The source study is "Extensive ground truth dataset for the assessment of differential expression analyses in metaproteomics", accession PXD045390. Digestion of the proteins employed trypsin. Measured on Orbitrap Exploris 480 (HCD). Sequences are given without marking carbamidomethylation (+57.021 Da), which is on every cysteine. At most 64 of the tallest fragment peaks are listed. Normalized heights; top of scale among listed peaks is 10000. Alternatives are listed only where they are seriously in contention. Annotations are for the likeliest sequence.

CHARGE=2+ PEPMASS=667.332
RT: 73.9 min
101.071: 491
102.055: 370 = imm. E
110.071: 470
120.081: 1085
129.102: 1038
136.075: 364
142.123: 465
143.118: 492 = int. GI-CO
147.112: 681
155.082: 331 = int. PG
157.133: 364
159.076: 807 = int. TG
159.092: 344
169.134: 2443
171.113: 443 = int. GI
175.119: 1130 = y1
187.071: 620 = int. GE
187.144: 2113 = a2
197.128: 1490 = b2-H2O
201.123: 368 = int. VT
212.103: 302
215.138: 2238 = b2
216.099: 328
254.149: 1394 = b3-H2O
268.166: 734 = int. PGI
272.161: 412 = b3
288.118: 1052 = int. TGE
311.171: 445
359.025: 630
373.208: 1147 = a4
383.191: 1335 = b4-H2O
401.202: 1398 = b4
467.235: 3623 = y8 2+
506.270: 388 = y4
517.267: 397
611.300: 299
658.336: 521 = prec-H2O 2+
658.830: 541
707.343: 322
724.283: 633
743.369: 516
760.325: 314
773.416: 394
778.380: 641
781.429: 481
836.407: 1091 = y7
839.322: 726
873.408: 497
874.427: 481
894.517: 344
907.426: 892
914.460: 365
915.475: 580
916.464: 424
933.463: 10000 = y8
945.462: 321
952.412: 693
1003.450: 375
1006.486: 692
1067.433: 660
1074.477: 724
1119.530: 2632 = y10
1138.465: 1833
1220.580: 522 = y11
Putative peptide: LTGEPGICMVTR (99%)
Formula: C55H96N16O18S2; Theoretical neutral mass: 1332.6530 Da; Share of listed intensity explained: 61%; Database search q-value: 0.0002; Precursor neutral mass: 1332.649 Da